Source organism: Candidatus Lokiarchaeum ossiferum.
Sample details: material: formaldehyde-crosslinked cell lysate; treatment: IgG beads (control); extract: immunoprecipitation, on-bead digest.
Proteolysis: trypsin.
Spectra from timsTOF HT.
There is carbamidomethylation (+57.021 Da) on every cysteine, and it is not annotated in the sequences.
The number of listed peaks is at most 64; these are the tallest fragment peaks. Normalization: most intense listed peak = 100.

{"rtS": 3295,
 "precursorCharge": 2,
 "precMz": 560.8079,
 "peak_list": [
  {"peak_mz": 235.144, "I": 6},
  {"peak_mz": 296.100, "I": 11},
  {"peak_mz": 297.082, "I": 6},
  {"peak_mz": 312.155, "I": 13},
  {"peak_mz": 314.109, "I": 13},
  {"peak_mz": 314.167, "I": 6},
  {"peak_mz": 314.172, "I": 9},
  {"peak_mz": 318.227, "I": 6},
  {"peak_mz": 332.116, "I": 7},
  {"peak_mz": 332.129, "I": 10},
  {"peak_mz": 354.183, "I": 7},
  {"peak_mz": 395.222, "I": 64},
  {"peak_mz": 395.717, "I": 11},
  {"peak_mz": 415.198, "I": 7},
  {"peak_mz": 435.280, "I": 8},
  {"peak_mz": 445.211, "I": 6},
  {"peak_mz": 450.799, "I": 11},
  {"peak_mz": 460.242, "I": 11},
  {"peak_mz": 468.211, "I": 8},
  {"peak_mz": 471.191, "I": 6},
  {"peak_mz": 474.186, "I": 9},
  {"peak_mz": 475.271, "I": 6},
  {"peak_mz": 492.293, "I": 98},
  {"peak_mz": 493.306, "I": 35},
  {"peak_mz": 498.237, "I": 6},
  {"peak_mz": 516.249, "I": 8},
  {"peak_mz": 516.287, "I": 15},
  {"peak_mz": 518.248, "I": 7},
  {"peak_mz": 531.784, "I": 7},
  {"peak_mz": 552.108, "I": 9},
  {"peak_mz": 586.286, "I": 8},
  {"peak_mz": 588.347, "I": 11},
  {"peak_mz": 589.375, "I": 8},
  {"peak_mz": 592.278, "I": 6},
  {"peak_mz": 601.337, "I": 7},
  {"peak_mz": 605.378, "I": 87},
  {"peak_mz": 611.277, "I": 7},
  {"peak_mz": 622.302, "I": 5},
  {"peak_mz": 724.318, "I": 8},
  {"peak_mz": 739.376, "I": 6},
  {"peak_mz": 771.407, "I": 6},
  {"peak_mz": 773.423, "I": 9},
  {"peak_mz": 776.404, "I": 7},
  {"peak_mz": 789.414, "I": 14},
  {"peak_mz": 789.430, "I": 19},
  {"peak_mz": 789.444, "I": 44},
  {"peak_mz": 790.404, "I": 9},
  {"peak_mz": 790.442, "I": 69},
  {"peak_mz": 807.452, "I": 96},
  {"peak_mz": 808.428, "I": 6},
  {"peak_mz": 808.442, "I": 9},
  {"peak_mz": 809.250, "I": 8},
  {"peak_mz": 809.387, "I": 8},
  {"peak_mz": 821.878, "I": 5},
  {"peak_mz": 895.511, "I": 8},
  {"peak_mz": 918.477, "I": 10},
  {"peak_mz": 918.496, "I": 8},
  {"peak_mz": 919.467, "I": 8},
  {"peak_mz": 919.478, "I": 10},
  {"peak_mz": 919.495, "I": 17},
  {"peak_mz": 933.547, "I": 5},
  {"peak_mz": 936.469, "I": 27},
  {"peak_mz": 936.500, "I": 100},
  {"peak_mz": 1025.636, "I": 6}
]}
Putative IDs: {"ALEW[Oxidation]LGFIR": "good"}
PTMs: oxidation on W4
Intensity explained: 46%
Precursor neutral mass: 1119.601 Da
Peak labels: 314.172 = b3, 395.717 = y6-NH3 2+, 435.280 = y3, 445.211 = internal-LEW[Oxidation], 460.242 = y7-NH3 2+, 475.271 = y4-NH3, 492.293 = y4, 498.237 = b4-H2O, 516.249 = b4, 516.287 = y8-H2O 2+, 588.347 = y5-NH3, 605.378 = y5, 807.452 = y6, 918.477 = y7-H2O, 919.467 = y7-NH3, 919.478 = y7-H2O isotope, 936.500 = y7